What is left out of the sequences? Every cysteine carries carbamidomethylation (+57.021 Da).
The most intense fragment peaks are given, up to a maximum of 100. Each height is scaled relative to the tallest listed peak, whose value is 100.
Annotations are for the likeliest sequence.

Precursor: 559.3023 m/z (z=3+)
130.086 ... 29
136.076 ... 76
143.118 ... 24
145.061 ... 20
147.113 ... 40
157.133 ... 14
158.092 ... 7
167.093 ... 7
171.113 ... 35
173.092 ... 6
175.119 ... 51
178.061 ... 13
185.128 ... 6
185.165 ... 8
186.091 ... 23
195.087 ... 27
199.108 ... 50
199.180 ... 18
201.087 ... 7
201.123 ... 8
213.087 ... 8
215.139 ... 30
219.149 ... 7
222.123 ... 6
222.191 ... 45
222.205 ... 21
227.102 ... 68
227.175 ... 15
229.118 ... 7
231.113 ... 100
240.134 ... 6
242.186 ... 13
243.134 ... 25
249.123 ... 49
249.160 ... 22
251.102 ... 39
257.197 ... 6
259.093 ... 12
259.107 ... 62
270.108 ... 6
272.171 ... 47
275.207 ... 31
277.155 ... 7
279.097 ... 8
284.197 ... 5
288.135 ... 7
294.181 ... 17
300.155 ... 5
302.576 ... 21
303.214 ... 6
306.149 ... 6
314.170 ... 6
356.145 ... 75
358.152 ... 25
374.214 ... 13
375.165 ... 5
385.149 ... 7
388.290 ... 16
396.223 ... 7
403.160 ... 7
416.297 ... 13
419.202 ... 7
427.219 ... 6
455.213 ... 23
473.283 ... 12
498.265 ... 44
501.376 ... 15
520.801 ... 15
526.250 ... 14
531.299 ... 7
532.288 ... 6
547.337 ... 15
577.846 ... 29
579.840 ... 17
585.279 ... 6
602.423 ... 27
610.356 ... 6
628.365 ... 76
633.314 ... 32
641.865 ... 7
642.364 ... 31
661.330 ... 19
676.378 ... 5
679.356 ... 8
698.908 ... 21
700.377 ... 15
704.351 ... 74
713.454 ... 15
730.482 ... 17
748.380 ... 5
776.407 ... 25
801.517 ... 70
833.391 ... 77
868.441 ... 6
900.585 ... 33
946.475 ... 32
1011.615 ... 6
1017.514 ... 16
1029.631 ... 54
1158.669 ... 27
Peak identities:
ion	m/z
y1	147.11
y2	275.21
y3	388.29
y4	501.38
y5	602.42
y6	730.48
y7	801.52
y8	900.59
y9	1029.63
y10	1158.67
y10^2	579.84
y11^2	628.37
y1-NH3	130.09
y2-H2O	257.20
y6-NH3	713.45
y9-H2O	1011.62
b2-H2O	259.11
b4-H2O	403.16
a2	249.12
internal-EVA	300.16
internal-PEE	356.15
internal-PEEV	455.21
internal-PEEVA	526.25
Peptide: EFGSPEEVAQTLIKK
Certainty: firm
PTMs: none; Monoisotopic mass: 1674.8829 Da; Mass error: +1.3 ppm; Share of listed intensity explained: 31%; Bonds covered: 11 of 14; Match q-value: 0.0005; Protein's organism: Cajanus cajan; Residues the ladder does not order: E1-S4

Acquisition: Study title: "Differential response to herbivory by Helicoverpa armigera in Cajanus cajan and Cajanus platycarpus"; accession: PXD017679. Organism: Cajanus cajan. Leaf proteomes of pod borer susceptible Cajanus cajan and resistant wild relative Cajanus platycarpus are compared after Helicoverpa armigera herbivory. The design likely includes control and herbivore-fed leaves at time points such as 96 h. Recorded for this sample: material: leaf. Digested with trypsin. Which instrument? Q Exactive HF.